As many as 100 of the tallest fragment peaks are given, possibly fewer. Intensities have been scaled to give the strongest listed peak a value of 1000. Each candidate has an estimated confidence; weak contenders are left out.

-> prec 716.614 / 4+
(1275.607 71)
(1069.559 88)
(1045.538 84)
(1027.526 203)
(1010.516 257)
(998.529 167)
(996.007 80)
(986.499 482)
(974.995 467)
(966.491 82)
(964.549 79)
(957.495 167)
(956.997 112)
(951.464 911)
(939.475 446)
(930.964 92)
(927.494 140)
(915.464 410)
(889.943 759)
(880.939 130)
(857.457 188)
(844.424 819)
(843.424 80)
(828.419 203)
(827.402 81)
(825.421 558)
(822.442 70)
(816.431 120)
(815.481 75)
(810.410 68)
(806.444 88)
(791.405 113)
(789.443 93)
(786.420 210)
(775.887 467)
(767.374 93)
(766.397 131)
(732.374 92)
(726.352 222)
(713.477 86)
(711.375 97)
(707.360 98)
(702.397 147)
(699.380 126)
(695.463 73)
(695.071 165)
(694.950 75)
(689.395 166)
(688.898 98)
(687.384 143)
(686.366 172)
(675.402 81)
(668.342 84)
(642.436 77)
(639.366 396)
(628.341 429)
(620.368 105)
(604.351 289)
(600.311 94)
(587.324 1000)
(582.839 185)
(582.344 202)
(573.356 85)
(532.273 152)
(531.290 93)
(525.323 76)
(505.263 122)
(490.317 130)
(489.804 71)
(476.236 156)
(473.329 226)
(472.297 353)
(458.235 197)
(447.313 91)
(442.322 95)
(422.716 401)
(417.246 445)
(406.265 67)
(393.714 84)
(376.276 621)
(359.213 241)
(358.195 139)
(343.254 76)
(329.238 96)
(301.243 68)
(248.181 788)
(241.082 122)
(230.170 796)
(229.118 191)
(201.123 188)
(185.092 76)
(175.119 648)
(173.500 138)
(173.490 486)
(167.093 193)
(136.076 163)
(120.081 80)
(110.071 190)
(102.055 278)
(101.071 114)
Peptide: (+229.16)-EIDQEAAVEVSQLRDPQH(+57.02)DLER
Match confidence: 90%
Modifications: a TMT 6/10/11-plex tag on the N-terminus and carbamidomethylation on H18 | Intensity explained: 53% | Bond coverage: 16 of 21 | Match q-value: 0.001 | Observed mass: 2862.427 Da
Explained peaks: 175.119: y1 | 417.246: y3 | 532.273: y4 | 726.352: y5 | 951.464: y7 | 476.236: y7²⁺ | 668.342: y10²⁺ | 732.374: y11²⁺ | 775.887: y12²⁺ | 825.421: y13²⁺ | 889.943: y14²⁺ | 939.475: y15²⁺ | 974.995: y16²⁺ | 1010.516: y17²⁺ | 359.213: b1 | 472.297: b2 | 587.324: b3 | 844.424: b5 | 915.464: b6 | 986.499: b7 | 956.997: b15²⁺ | 1069.559: b17²⁺ | 767.374: y12-NH3²⁺ | 880.939: y14-H2O²⁺ | 930.964: y15-NH3²⁺ | 966.491: y16-NH3²⁺ | 827.402: b5-NH3 | 816.431: a5 | 201.123: int ID-CO | 229.118: int ID | 101.071: Imm-Q | 102.055: Imm-E | 110.071: Imm-H | 230.170: intact tag | 957.495: b15²⁺ 13C

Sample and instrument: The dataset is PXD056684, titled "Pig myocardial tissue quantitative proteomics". The sample is from Sus scrofa domesticus. Peptides were generated by digestion with trypsin. Tandem mass spectra were obtained on Orbitrap Fusion by means of HCD fragmentation.